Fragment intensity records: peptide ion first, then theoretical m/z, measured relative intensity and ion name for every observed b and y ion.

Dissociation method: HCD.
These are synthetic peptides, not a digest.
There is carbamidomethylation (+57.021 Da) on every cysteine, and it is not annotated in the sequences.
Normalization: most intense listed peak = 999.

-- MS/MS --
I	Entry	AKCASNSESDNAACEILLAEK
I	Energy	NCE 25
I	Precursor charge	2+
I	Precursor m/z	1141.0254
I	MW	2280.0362
m/z|Abundance|Annotation
147.113|146|y(1)
200.139|122|b(2)
276.155|390|y(2)
347.193|999|y(3)
360.170|366|b(3)
431.207|463|b(4)
460.277|999|y(4)
518.239|171|b(5)
573.361|950|y(5)
632.282|171|b(6)
686.445|292|y(6)
719.314|195|b(7)
798.307|219|b(15)^2
815.487|195|y(7)
848.357|463|b(8)
854.849|634|b(16)^2
911.391|390|b(17)^2
961.444|122|y(18)^2
967.933|268|b(18)^2
975.518|317|y(8)
1003.451|390|b(19)^2
1041.459|609|y(19)^2
1046.555|487|y(9)
1050.416|658|b(10)
1067.973|292|b(20)^2
1105.507|292|y(20)^2
1117.592|439|y(10)
1164.459|244|b(11)
1231.635|755|y(11)
1235.496|268|b(12)
1306.533|341|b(13)
1346.662|195|y(12)
1433.694|901|y(13)
1466.563|171|b(14)
1562.737|536|y(14)
1595.606|171|b(15)
1649.769|634|y(15)
1708.690|560|b(16)
1763.812|219|y(16)
1821.774|463|b(17)
1850.844|512|y(17)
1921.881|219|y(18)
1934.858|585|b(18)

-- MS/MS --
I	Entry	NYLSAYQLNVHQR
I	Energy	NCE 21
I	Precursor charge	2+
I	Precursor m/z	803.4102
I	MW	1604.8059
m/z|Abundance|Annotation
175.119|160|y(1)
278.114|609|b(2)
303.178|360|y(2)
391.198|849|b(3)
440.236|569|y(3)
478.230|210|b(4)
529.281|40|y(8)^2
539.305|200|y(4)
549.267|100|b(5)
564.799|60|y(9)^2
608.315|360|y(10)^2
653.348|480|y(5)
664.857|849|y(11)^2
712.330|120|b(6)
746.389|140|y(12)^2
766.432|440|y(6)
840.389|110|b(7)
894.490|490|y(7)
953.473|120|b(8)
1057.554|769|y(8)
1067.516|50|b(9)
1128.591|410|y(9)
1166.584|200|b(10)
1215.623|999|y(10)
1303.643|230|b(11)
1328.707|280|y(11)
1431.702|90|b(12)

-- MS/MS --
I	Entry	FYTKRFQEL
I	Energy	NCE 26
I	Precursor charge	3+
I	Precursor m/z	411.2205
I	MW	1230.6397
m/z|Abundance|Annotation
132.102|220|y(1)
261.145|10|y(2)
311.139|120|b(2)
410.737|60|y(6)^2
412.187|20|b(3)
422.229|10|b(6)^2
461.261|509|y(7)^2
486.259|140|b(7)^2
542.793|999|y(8)^2
550.780|230|b(8)^2
692.373|50|y(5)
696.383|20|b(5)
820.468|60|y(6)
921.515|20|y(7)